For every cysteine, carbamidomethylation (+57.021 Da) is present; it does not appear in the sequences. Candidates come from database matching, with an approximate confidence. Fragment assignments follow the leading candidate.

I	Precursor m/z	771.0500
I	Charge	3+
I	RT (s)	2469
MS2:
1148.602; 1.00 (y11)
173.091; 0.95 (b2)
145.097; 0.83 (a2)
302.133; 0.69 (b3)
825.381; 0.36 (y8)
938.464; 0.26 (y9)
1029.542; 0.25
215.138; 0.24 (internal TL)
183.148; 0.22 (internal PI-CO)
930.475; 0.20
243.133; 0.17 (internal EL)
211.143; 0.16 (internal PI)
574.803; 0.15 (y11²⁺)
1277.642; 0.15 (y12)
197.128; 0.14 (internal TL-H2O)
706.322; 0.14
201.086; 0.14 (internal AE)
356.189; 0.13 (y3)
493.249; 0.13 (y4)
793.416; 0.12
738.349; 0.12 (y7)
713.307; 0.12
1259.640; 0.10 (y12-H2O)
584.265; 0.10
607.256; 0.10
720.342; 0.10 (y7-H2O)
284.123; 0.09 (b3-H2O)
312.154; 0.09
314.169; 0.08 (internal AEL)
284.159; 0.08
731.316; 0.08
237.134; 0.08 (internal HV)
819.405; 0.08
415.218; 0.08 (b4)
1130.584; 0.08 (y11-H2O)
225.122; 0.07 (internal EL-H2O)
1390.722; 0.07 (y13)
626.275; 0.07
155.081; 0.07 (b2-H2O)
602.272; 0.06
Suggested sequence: TAELSGSSSTLEPIISSSAHHVT, very high, 99%
PTMs: none
Formula: C97H159N27O38
Theoretical neutral mass: 2310.1339 Da
Precursor mass error: -2.5 ppm
Explained intensity: 82%
Protein: Nuclear pore complex protein Nup153 (NUP153, P49790)
Species: Homo sapiens
Measured neutral mass: 2310.128 Da
Residues whose order the peaks leave open: T1-A2, S5-T10, P13-I14, S17-A19, H21-T23

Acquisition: Taxon: Homo sapiens. The technique used to fragment the peptides was HCD.